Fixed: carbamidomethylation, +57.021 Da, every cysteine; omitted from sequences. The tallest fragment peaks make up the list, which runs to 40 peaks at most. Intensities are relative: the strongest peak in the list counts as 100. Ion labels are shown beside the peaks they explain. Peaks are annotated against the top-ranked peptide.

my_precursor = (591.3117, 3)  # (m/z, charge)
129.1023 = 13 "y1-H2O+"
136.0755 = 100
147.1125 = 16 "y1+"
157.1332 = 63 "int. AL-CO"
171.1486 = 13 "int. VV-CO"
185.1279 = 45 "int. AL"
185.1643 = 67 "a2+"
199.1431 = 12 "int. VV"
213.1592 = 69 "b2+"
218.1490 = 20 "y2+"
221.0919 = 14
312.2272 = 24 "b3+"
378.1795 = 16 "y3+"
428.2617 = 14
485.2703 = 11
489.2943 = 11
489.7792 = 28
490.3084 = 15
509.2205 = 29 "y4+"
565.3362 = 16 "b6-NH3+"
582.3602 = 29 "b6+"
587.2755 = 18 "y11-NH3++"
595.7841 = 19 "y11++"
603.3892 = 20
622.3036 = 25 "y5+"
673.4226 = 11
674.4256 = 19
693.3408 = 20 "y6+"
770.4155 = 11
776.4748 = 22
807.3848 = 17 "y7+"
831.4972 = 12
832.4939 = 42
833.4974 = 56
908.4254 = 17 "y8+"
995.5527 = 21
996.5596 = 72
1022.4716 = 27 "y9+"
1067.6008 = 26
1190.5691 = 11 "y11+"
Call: VLVVGNPANTNALMCAK (0.99)
Modified residues: only the fixed ones
Elemental formula: C75H130N22O23S2
Error: +0.7 ppm
Intensity explained: 54%
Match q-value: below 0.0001
From protein: Malate dehydrogenase (NEZAVI_LOCUS14860, A0A9P0MVY3)
Residues: 126-142
Measured neutral mass: 1770.913 Da
Order taken from the database: V1-L2, V4-N6, P7-A8

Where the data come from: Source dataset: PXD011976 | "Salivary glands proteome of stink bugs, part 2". The biological source of the sample is Nezara viridula. Sample details: material: salivary glands; sex and stage: mature female; extract: soluble protein extract, trypsin digest. Enzyme used for proteolysis: trypsin. The experiment used Q Exactive Plus as its mass spectrometer.